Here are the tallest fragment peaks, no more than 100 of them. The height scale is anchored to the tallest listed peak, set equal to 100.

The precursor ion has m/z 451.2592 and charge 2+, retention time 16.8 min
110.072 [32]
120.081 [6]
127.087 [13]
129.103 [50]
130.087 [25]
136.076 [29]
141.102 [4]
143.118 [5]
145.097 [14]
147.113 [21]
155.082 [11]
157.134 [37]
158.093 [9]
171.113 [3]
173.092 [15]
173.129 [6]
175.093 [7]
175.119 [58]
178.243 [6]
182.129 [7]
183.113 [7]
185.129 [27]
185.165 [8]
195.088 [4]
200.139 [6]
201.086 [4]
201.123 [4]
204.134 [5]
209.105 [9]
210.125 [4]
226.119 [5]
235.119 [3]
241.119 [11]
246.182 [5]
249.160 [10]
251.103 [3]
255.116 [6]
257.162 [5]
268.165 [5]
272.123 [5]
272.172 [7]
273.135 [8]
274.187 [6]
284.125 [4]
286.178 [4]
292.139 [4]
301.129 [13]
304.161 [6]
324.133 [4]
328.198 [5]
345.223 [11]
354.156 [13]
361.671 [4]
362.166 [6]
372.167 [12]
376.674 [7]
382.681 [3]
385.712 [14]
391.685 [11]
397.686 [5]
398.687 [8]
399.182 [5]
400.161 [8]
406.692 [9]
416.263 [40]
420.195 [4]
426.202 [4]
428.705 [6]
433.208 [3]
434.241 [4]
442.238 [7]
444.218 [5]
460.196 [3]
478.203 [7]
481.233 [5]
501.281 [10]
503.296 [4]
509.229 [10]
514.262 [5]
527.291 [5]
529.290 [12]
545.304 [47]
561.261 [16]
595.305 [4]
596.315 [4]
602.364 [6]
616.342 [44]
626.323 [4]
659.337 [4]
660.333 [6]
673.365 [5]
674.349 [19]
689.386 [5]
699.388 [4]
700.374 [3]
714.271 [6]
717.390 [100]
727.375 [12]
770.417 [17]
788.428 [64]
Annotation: 175.119: y1 +R | 274.187: y2 +V | 345.223: y3 +A | 416.263: y4 +A | 545.304: y5 +E | 616.342: y6 +A | 717.390: y7 +T | 788.428: y8 +A | 185.129: b2 +IA | 286.178: b3 +T | 158.093: y1-NH3 | 257.162: y2-NH3 | 328.198: y3-NH3 | 527.291: y5-H2O | 770.417: y8-H2O | 385.712: y8-H2O 2+ | 268.165: b3-H2O | 157.134: a2 | 143.118: AV-CO internal | 145.097: AT-CO internal | 155.082: AT-H2O internal | 171.113: AV internal | 173.092: AT internal | 201.086: AE internal | 272.123: AEA internal
Proposed peptide: IATAEAAVR [99%]
Modifications: none
Molecular formula: C38H68N12O13
Theoretical neutral mass: 900.5029 Da
Matched intensity: 47%
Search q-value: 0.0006
Residues the ladder does not order: none

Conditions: In terms of species, the sample is from Moorella thermoacetica ATCC 39073. The sample: strain: ATCC 39073. Digestion protease: trypsin. The peptide ions were fragmented by HCD; the mass spectrometer was Orbitrap Fusion Lumos.